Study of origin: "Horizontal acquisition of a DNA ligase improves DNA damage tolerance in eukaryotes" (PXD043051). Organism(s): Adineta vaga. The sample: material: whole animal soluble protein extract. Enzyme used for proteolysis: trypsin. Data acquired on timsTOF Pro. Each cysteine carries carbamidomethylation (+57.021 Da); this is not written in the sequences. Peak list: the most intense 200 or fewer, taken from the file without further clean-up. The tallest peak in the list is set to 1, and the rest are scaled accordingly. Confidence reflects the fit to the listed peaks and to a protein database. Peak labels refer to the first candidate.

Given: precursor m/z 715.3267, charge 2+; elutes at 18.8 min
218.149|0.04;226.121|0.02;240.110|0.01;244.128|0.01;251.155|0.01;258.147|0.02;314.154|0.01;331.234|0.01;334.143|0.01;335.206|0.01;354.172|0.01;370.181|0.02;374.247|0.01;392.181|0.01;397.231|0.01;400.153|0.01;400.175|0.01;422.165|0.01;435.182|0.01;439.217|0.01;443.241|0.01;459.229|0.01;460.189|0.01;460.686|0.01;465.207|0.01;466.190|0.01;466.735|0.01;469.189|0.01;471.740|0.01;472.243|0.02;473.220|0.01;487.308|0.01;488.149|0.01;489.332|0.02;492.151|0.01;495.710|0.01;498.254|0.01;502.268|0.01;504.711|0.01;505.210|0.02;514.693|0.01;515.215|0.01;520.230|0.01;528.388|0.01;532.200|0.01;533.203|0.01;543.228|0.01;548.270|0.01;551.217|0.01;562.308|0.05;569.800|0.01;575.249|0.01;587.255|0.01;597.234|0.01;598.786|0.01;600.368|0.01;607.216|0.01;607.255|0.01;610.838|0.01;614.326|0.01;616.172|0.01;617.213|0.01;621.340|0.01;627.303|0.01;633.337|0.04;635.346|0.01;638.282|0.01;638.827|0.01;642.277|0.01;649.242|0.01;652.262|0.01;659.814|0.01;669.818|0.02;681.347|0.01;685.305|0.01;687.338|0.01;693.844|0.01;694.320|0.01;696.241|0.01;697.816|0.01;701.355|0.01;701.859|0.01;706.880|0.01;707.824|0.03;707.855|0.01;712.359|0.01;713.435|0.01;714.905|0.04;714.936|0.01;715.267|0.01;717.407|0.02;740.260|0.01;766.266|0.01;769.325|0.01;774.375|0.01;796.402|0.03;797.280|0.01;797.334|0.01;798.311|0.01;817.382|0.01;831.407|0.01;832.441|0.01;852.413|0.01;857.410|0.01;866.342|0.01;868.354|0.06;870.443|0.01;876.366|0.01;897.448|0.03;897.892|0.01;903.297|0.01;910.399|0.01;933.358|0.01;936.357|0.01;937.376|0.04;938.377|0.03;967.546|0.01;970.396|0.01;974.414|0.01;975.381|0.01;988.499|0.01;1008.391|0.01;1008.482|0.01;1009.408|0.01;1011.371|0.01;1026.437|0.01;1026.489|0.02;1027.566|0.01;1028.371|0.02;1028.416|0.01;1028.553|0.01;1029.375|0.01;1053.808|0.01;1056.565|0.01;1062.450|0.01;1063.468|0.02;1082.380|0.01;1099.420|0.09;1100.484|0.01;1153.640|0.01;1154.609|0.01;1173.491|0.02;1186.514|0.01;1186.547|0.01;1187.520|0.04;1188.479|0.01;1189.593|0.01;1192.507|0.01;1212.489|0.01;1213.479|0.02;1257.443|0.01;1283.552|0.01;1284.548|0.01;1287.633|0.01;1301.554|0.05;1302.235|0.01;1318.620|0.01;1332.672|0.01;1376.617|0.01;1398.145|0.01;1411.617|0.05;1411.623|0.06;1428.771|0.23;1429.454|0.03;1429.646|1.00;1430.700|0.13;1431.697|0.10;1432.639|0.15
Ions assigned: 218.149 y2 | 226.121 b2-H2O | 244.128 b2 | 331.234 y3 | 505.210 a4 | 514.693 b8²⁺ | 533.203 b4 | 562.308 y5 | 617.213 b5-NH3 | 633.337 y6 | 642.277 b11²⁺ | 796.402 y7 | 868.354 b7 | 897.448 y8 | 1008.482 y9-H2O | 1011.371 b8-NH3 | 1026.489 y9 | 1028.371 b8 | 1029.375 b8 M+1 | 1082.380 b9-NH3 | 1099.420 b9 | 1186.514 y10 | 1212.489 b10 | 1283.552 b11 | 1284.548 b11 M+1 | 1301.554 y11 | 1429.646 p
Rank 1: KDCETYACAIAK
Confidence in the match: 99%
Mods: only the fixed ones | Monoisotopic mass: 1428.6377 Da | Matched intensity: 43% | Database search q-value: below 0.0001 | Measured neutral mass: 1428.639 Da